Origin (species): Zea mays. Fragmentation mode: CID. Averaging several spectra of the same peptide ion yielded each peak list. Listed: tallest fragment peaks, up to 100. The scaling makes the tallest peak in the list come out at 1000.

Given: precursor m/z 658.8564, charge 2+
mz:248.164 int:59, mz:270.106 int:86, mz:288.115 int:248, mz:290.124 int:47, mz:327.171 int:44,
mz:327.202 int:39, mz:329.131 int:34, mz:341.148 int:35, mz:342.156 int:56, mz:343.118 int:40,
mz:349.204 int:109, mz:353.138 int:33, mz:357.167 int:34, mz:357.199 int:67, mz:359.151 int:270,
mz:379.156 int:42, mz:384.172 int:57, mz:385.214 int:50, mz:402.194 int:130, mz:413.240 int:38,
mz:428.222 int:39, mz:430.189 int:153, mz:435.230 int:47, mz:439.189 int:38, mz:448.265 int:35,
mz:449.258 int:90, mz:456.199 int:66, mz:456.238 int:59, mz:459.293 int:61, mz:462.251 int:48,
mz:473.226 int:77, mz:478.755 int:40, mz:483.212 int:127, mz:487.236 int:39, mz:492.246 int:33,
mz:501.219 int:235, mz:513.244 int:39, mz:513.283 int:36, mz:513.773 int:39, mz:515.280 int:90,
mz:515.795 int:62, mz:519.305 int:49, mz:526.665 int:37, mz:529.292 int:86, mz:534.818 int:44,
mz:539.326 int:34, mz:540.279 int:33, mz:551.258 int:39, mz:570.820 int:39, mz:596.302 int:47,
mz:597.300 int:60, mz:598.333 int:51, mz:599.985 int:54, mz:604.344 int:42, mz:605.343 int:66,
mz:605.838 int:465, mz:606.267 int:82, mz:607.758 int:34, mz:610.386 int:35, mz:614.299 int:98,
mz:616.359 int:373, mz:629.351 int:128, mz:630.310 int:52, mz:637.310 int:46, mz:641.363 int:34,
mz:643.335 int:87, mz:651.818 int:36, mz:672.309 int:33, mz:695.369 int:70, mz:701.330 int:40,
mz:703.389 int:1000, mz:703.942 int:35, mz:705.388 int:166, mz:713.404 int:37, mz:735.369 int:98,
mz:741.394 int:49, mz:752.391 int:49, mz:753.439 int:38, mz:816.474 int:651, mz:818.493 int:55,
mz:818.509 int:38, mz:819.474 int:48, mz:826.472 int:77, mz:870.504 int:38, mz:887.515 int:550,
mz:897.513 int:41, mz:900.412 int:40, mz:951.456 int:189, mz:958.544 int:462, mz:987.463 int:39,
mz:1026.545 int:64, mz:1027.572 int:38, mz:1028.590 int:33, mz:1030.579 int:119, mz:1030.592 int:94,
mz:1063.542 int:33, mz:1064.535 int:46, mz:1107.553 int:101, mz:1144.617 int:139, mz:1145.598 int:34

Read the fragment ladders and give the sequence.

From precursor m/z 658.8564 and charge 2+, the neutral mass comes to 1315.698 Da.

y-ion ladder, read starting at the C-terminus, from H2O plus a proton (19.018):
y ion 349.204: +330.186 = a gap, left open
y ion 448.265: +99.061 = V
y ion 519.305: +71.040 = A
y ion 616.359: +97.054 = P
y ion 703.389: +87.030 = S
y ion 816.474: +113.085 = L/I
y ion 887.515: +71.041 = A
y ion 958.544: +71.029 = A
y ion 1144.617: +186.073 = a gap, perhaps W, or A + D, or E + G
The whole peptide (MH+) lies 172.09 above the last y ion, matching a gap, perhaps A + T

Reading from the N-terminal end, the b series starts at a proton (1.007):
b ion 288.115: +287.108 = a gap, perhaps T + W
b ion 359.151: +71.036 = A
b ion 430.189: +71.038 = A
b ion 501.219: +71.030 = A
b ion 614.299: +113.080 = L/I
b ion 701.330: +87.031 = S

Across the two ladders, b 288.115 to the complement of y 1144.617: 115.02 = D

What the steps support is [gap 172.09]DAAALSPAV[gap 330.186]; they leave the rest open. Leu and Ile weigh the same, so both are written L.

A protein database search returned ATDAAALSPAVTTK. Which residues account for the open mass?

AT weighs 172.085, for the gap of 172.09.
TTK weighs 330.190, for the gap of 330.186.
Total: 1315.698 Da calculated, 1315.698 Da from the precursor.

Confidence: 0.99
Annotation:
349.204 y3 +TTK
448.265 y4 +V
519.305 y5 +A
616.359 y6 +P
703.389 y7 +S
816.474 y8 +L
887.515 y9 +A
958.544 y10 +A
1144.617 y12 +DA
288.115 b3 +ATD
359.151 b4 +A
430.189 b5 +A
501.219 b6 +A
614.299 b7 +L
701.330 b8 +S
270.106 b3-H2O
341.148 b4-H2O
483.212 b6-H2O
596.302 b7-H2O
402.194 a5
473.226 a6
327.202 internal AAAL